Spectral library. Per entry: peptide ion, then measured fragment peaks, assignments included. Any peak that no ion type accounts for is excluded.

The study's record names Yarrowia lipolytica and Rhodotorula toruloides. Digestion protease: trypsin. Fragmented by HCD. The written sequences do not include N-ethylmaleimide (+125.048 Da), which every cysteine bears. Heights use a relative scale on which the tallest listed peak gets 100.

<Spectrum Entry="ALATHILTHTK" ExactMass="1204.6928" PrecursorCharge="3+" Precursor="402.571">
<m_z>849.501 712.434 694.419 599.351 581.344 567.832 511.294 502.285 486.267 475.774 468.260 466.770 425.251 423.231 416.244 385.219 368.191 367.209 352.197 310.151 251.149 248.160 239.113 230.149 223.155 185.128 157.133 147.112 130.086 129.102 110.071</m_z>
<y>12 33 11 39 8 14 39 11 14 17 7 7 52 8 16 80 6 23 10 26 15 21 17 6 10 20 100 21 11 17 36</y>
<annotation>"y7" "y6" "y6-H2O" "y5" "y5-H2O" "y10++" "y9++" "y9-H2O++" "y4" "y8++" "y4-H2O" "y8-H2O++" "y7++" "internal-LATH" "y7-H2O++" "y3" "y3-NH3" "y3-H2O" "internal-THI" "internal-ATH" "internal-HI" "y2" "internal-TH" "y2-H2O" "internal-HI-CO" "b2" "a2" "y1" "y1-NH3" "y1-H2O" "Imm-H"</annotation>
</Spectrum>
Reliability: high, 99%

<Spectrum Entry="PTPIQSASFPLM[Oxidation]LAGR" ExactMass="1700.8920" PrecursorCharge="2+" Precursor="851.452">
<m_z>1503.798 1439.802 1406.744 1342.750 1293.660 1276.624 1275.655 1229.663 1165.603 1101.604 1078.570 1014.572 1007.532 943.534 929.468 920.502 911.461 856.504 842.448 819.454 802.926 773.433 770.925 752.402 743.398 720.403 709.434 695.365 677.355 647.333 638.330 624.330 606.330 584.306 537.303 497.272 426.235 416.261 409.244 381.249 339.202 303.176 296.161 278.149 232.139 216.097 211.143 199.107 183.148 181.096 175.118 171.112</m_z>
<y>18 8 7 4 46 6 3 17 67 22 27 10 49 15 4 24 3 8 14 21 20 50 5 100 10 20 13 8 4 10 7 3 5 5 8 7 5 6 13 6 32 5 3 11 7 3 12 11 23 5 3 9</y>
<annotation>"y14" "y14-CH4SO" "y13" "y13-CH4SO" "y12" "y12-NH3" "y12-H2O" "y12-CH4SO" "y11" "y11-CH4SO" "y10" "y10-CH4SO" "y9" "y9-CH4SO" "b9" "y8" "b9-H2O" "y8-CH4SO" "precursor-H2O++" "precursor-CH4SO++" "y15++" "y7" "y15-CH4SO++" "y14++" "y14-H2O++" "y14-CH4SO++" "y7-CH4SO" "b7" "b7-H2O" "y12++" "y12-H2O++" "b6" "b6-H2O" "internal-PIQSAS" "b5" "internal-PIQSA" "internal-PIQS" "y4" "b4" "a4" "internal-PIQ" "y3" "b3" "b3-H2O" "y2" "internal-QS" "internal-PI" "b2" "internal-PI-CO" "b2-H2O" "y1" "a2"</annotation>
</Spectrum>
Reliability: fairly high, 95%

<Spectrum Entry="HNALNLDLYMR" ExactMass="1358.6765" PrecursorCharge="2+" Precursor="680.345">
<m_z>1222.623 1205.601 1185.580 1108.581 1037.542 924.459 891.477 810.414 778.380 697.334 671.831 671.338 582.306 436.227 323.145 305.135 299.170 252.108 235.081 229.117 224.113 201.123 175.118 136.075 110.070</m_z>
<y>89 10 5 100 44 35 5 13 10 12 44 13 32 8 14 14 5 61 8 12 5 5 15 14 72</y>
<annotation>"y10" "y10-NH3" "b10" "y9" "y8" "y7" "b8" "y6" "b7" "y5" "precursor-NH3++" "precursor-H2O++" "y4" "b4" "b3" "b3-H2O" "internal-NAL" "b2" "b2-NH3" "internal-LD" "a2" "internal-LD-CO" "y1" "Imm-Y" "Imm-H"</annotation>
</Spectrum>
Reliability: high, 99%

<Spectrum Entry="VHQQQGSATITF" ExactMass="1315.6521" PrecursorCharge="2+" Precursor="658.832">
<m_z>1151.569 1133.558 1050.512 1032.512 937.437 919.423 836.383 765.349 621.302 600.780 576.287 567.286 516.758 493.251 469.224 460.218 267.131 249.123 166.084 120.080 110.070</m_z>
<y>14 13 47 47 61 68 25 20 18 14 37 15 27 14 28 47 100 13 28 19 15</y>
<annotation>"b11" "b11-H2O" "b10" "b10-H2O" "b9" "b9-H2O" "b8" "b7" "b5" "y11-NH3++" "b11++" "b11-H2O++" "b10-H2O++" "b4" "b9++" "b9-H2O++" "y2" "y2-H2O" "y1" "Imm-F" "Imm-H"</annotation>
</Spectrum>
Reliability: high, 99%